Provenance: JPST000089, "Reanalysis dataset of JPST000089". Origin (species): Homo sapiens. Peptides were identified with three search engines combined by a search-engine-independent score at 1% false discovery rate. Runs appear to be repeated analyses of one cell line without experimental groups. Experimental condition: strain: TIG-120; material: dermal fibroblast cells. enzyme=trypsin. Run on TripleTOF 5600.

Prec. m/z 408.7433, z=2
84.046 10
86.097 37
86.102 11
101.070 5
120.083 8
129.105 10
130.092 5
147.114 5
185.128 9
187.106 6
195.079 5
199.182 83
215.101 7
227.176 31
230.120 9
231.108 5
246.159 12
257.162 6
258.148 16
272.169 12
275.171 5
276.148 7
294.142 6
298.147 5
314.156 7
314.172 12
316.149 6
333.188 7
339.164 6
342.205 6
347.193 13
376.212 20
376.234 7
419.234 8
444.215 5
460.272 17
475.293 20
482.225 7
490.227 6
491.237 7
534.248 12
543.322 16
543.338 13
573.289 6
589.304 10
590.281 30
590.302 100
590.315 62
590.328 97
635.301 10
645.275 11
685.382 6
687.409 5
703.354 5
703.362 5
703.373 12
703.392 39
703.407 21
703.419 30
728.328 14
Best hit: LLDVTQK
Conf.: 99%
Mods: none; Precursor error: -3.9 ppm; Source protein: Uveal autoantigen with coiled-coil domains and ankyrin repeats (UACA, Q9BZF9); Protein positions: 768-774; Observed mass: 815.472 Da; Order not shown by the fragments: none
Fragment matches:
84.046,immonium Q-NH3
86.097,immonium L/I
101.070,immonium Q
147.114,y1
199.182,a2
227.176,b2
257.162,y2-H2O
258.148,y2-NH3
275.171,y2
316.149,internal-DVT
342.205,b3
376.212,y3
475.293,y4
573.289,y5-NH3
590.315,y5
685.382,y6-H2O
703.392,y6